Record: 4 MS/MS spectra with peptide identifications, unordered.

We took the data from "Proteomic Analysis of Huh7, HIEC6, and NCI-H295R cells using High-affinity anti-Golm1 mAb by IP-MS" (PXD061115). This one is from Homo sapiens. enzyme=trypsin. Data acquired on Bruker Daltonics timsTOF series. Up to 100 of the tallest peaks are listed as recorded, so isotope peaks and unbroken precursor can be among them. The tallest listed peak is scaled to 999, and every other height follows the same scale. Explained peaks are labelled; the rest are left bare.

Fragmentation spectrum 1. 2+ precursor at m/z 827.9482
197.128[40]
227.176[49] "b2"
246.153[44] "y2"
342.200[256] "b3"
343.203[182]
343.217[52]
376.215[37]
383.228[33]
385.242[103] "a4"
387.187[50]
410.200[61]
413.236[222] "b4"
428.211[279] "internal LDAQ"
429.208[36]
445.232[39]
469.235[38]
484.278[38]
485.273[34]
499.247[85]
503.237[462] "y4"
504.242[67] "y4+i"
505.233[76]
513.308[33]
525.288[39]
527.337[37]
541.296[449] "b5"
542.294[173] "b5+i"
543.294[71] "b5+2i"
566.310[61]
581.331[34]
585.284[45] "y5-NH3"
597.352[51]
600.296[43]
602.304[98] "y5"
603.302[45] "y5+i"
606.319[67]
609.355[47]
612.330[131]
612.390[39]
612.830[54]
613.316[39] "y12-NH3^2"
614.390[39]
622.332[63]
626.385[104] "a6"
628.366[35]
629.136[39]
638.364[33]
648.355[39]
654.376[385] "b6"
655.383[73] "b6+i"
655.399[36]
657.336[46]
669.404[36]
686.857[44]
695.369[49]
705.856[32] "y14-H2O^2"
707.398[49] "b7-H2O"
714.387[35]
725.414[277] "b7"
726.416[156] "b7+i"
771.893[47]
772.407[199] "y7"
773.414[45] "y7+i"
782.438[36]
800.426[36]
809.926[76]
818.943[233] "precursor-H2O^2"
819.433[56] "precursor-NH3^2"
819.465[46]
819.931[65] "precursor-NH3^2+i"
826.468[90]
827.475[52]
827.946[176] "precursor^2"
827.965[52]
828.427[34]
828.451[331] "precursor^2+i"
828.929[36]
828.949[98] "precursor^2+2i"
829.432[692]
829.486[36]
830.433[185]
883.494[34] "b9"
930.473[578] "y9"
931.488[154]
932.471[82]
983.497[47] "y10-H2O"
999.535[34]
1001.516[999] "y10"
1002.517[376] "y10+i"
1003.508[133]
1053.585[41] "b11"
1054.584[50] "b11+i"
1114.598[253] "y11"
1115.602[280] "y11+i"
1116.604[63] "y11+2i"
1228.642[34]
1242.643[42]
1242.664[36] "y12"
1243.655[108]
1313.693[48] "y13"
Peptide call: LLDAQLATGGLVC(+57.02)PAR (prob. 98%)
Monoisotopic mass: 1653.8872 Da
Bonds covered: 10 of 15
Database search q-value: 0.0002
Order taken from the database: T8-G9, G10-L11, C13-P14, A15-R16

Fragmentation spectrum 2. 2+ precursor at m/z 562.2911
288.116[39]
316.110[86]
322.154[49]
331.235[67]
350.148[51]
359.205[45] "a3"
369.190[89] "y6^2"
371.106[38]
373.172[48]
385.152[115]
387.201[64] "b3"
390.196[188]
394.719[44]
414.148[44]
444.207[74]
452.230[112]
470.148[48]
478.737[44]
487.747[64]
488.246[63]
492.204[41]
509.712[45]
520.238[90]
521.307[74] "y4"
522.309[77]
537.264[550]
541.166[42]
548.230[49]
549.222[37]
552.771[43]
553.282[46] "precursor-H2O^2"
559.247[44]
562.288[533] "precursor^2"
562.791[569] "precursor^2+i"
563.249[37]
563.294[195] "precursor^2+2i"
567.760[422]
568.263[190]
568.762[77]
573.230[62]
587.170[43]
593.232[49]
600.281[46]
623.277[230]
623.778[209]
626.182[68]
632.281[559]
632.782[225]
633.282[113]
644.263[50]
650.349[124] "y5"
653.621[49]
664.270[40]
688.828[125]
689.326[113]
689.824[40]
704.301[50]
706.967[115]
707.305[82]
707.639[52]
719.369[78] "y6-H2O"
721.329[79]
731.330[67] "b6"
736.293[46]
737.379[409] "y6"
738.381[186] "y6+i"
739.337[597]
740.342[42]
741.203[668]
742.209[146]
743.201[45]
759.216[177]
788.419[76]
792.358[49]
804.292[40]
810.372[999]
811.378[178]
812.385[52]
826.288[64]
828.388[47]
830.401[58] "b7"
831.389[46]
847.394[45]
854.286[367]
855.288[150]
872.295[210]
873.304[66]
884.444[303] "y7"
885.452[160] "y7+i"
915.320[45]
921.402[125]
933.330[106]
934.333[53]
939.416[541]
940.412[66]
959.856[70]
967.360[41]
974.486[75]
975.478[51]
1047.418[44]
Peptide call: (-17.03)-QKFSEQVFK (prob. 90%)
Monoisotopic mass: 1122.5710 Da
Bonds covered: 6 of 8
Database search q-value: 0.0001
Order taken from the database: Q1-K2, F8-K9
Likely also present: EC(+57.02)C(+57.02)HGDLLEC(+57.02)ADDRADLAK [z=4] - y3 331.24, b4 587.17, b6 759.22, y7 788.42, b7 872.30, y9 974.49

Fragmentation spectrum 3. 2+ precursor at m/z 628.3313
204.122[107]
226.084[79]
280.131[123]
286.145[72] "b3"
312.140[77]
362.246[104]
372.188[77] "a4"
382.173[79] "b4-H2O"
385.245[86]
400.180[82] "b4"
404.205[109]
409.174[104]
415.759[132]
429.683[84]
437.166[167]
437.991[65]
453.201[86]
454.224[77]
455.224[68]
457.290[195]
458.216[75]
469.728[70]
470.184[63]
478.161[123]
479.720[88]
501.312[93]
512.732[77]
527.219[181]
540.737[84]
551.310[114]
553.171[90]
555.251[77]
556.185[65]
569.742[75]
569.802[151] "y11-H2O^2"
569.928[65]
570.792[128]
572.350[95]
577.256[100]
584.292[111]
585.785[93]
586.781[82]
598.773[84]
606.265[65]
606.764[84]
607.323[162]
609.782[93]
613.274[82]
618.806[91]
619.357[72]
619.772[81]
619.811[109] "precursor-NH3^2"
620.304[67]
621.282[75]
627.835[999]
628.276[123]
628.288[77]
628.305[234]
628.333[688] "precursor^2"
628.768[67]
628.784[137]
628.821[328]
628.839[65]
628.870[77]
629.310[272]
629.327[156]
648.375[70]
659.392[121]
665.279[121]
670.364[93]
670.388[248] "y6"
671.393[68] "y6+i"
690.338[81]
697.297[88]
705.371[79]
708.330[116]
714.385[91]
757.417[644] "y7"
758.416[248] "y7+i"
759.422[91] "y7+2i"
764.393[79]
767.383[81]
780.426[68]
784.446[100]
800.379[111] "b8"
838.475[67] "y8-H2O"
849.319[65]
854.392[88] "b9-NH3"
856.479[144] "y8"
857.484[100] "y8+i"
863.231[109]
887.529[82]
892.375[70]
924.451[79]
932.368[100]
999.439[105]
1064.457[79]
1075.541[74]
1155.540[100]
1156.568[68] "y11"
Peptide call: VGENVSDVAPIR (prob. 99%)
Monoisotopic mass: 1254.6568 Da
Bonds covered: 6 of 11
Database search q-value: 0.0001
Order taken from the database: G2-E3, D7-V8, A9-R12

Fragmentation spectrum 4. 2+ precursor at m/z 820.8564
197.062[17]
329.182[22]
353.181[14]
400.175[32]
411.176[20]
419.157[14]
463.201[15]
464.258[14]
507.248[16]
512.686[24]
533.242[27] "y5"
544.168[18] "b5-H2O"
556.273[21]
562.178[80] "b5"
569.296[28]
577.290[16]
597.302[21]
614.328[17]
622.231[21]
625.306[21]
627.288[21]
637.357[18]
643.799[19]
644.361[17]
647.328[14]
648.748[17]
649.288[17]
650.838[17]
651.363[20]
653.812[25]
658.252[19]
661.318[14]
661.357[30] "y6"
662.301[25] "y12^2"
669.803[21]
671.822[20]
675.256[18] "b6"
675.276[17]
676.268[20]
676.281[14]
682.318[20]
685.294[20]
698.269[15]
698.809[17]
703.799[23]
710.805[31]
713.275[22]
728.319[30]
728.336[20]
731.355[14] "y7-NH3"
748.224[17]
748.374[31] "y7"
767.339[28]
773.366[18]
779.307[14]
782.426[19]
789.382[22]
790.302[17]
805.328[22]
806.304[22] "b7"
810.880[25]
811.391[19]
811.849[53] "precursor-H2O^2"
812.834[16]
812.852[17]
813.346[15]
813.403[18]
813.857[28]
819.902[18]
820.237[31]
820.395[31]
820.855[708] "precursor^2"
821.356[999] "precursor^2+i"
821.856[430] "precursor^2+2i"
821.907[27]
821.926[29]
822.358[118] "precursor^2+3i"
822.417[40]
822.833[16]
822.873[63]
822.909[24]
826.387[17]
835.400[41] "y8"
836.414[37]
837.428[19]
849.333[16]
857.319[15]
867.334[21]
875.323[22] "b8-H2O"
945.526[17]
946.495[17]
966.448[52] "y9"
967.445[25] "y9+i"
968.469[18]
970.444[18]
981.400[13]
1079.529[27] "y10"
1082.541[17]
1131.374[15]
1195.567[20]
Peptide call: ADMEDLMSSKDDVGK (prob. 99%)
Monoisotopic mass: 1639.7069 Da
Bonds covered: 7 of 14
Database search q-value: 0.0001
Order taken from the database: A1-M3, E4-D5, D11-K15